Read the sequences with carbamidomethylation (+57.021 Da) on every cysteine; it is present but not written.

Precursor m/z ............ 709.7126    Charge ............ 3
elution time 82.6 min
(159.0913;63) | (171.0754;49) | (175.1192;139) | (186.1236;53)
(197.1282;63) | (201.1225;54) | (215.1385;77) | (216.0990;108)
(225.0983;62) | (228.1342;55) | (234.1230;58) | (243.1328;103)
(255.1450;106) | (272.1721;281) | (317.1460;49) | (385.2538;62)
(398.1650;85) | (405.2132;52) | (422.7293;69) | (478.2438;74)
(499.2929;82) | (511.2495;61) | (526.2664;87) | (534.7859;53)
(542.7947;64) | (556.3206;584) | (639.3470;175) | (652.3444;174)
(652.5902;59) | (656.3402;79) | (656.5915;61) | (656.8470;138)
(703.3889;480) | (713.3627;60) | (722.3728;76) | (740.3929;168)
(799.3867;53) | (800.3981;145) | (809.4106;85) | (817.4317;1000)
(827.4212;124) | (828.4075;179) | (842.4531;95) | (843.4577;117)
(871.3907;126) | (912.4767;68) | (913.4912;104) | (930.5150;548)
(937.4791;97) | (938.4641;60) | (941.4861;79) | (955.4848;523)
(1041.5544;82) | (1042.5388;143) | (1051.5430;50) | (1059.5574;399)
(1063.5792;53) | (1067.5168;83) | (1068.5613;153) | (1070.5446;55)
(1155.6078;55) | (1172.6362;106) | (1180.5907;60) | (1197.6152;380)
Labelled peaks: [(175.12, "y1"), (272.17, "y2"), (385.25, "y3"), (499.29, "y4"), (556.32, "y5"), (703.39, "y6"), (817.43, "y7"), (930.52, "y8"), (1059.56, "y9"), (1172.64, "y10"), (526.27, "b5"), (639.35, "b6"), (740.39, "b7"), (827.42, "b8"), (955.48, "b9"), (478.24, "b9^2"), (1068.56, "b10"), (534.79, "b10^2"), (1197.62, "b11"), (255.15, "y2-NH3"), (800.40, "y7-NH3"), (913.49, "y8-NH3"), (1041.55, "y9-H2O"), (1042.54, "y9-NH3"), (1155.61, "y10-NH3"), (722.37, "b7-H2O"), (809.41, "b8-H2O"), (405.21, "b8-H2O^2"), (937.48, "b9-H2O"), (938.46, "b9-NH3"), (1051.54, "b10-NH3"), (1180.59, "b11-NH3"), (197.13, "internal IT-H2O"), (215.14, "internal IT"), (216.10, "internal SQ"), (228.13, "internal IN"), (243.13, "internal LE"), (317.15, "internal TSQ"), (398.17, "internal PAND"), (511.25, "internal PANDI")]
Potential peptides:
1. KPANDITSQLEINFGNLPR, probability 99%
Modifications: none
Calculated monoisotopic mass: 2126.1120 Da
Precursor error: +1.9 ppm
Matched intensity: 79%
Cleavages seen: 14 of 18
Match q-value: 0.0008
Source protein: Intracellular hyaluronan-binding protein 4 (HABP4, Q5JVS0)
Protein positions: 348-366
Measured neutral mass: 2126.116 Da

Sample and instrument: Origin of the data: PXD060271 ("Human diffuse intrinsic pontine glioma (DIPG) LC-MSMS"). The sample comes from Homo sapiens. The study examines how H3.3K27M oncohistones drive CREB5/ID1 expression to sustain stem-like states in diffuse intrinsic pontine glioma (DIPG) cells, and how CREB5 works with the chromatin remodeler BRG1. This dataset is an anti-Flag immunoprecipitation mass spectrometry experiment in DIPG cells, comparing a Flag-tagged bait with an empty vector control. The sample: material: cells; extract: anti-Flag immunoprecipitation. Digestion of the proteins employed trypsin. MS/MS on Q Exactive HF, fragmentation by HCD.